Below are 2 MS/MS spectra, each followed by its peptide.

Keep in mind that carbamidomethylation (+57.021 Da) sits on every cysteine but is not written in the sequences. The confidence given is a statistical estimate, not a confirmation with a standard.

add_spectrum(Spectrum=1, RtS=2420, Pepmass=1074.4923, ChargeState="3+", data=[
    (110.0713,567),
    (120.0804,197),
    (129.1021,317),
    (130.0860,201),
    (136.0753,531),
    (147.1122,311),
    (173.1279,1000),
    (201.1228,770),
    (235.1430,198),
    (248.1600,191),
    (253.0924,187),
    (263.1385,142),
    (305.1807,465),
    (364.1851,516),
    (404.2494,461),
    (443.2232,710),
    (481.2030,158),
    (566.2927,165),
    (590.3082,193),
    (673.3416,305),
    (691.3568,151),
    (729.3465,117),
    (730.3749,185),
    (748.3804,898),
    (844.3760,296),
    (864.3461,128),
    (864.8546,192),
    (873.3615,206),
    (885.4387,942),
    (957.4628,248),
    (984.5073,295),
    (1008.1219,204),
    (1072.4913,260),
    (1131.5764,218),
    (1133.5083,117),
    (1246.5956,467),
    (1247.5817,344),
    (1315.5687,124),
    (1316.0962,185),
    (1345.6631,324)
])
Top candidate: TVYVEHDIDGSEDDTSIVDFVHGTGEVGTK
Certainty: 0.99
Mass error: -4.1 ppm; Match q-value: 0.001; Precursor neutral mass: 3220.455 Da; Residues whose order the peaks leave open: T1-V2, V4-H6, G10-I17, G25-E26
Peak labels:
| m/z | ion |
|---|---|
| 147.1122 | y1 |
| 248.1600 | y2 |
| 305.1807 | y3 |
| 404.2494 | y4 |
| 590.3082 | y6 |
| 691.3568 | y7 |
| 748.3804 | y8 |
| 885.4387 | y9 |
| 443.2232 | y9^2 |
| 984.5073 | y10 |
| 1131.5764 | y11 |
| 566.2927 | y11^2 |
| 1246.5956 | y12 |
| 1345.6631 | y13 |
| 673.3416 | y13^2 |
| 201.1228 | b2 |
| 364.1851 | b3 |
| 729.3465 | b6 |
| 844.3760 | b7 |
| 957.4628 | b8 |
| 1072.4913 | b9 |
| 129.1021 | y1-H2O |
| 130.0860 | y1-NH3 |
| 730.3749 | y8-H2O |
| 873.3615 | b16-H2O^2 |
| 173.1279 | a2 |
| 235.1430 | internal VY-CO |
| 253.0924 | internal HD |
| 263.1385 | internal VY |
| 481.2030 | internal VEHD |
| 110.0713 | imm H |
| 120.0804 | imm F |
| 136.0753 | imm Y |

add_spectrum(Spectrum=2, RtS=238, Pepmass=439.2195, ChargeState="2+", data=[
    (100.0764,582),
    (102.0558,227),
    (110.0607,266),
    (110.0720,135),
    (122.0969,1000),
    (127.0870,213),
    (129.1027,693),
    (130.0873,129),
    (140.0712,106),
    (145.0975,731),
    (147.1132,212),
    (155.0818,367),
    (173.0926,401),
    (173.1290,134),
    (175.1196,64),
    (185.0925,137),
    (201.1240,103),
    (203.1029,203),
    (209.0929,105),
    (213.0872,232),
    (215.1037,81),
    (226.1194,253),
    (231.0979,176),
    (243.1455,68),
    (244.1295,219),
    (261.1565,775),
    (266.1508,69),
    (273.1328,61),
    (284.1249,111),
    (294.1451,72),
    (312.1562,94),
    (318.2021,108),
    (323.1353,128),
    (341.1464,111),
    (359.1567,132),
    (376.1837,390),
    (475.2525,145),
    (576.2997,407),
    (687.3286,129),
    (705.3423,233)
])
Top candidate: ATETVDNK
Certainty: 0.98
Mass error: +6.3 ppm; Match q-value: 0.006; Precursor neutral mass: 876.424 Da; Residues whose order the peaks leave open: A1-T2
Peak labels:
| m/z | ion |
|---|---|
| 147.1132 | y1 |
| 261.1565 | y2 |
| 376.1837 | y3 |
| 475.2525 | y4 |
| 576.2997 | y5 |
| 705.3423 | y6 |
| 173.0926 | b2 |
| 129.1027 | y1-H2O |
| 130.0873 | y1-NH3 |
| 243.1455 | y2-H2O |
| 244.1295 | y2-NH3 |
| 359.1567 | y3-NH3 |
| 687.3286 | y6-H2O |
| 155.0818 | b2-H2O |
| 284.1249 | b3-H2O |
| 145.0975 | a2 |
| 173.1290 | internal TV-CO |
| 201.1240 | internal TV |
| 203.1029 | internal TE-CO |
| 213.0872 | internal TE-H2O |
| 215.1037 | internal VD |
| 231.0979 | internal TE |
| 102.0558 | imm E |

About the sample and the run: The sample was sourced from Saccharomycopsis capsularis. The study asks whether the tRNA-Leu(CAG) gene retained in Saccharomycopsis yeasts takes part in translation of CUG codons, which are normally read as serine. This dataset holds proteomics of S. capsularis strain CBS5638 grown vegetatively, with peptide fractions and a whole cell lysate analysed to check whether CUG sites are translated as Ser or Leu. Sample conditions: strain: CBS5638; material: cells; time: 3 days (vegetative growth); medium: YPD agar. Enzyme: trypsin. For these measurements the instrument was Q Exactive and fragmentation was done by HCD.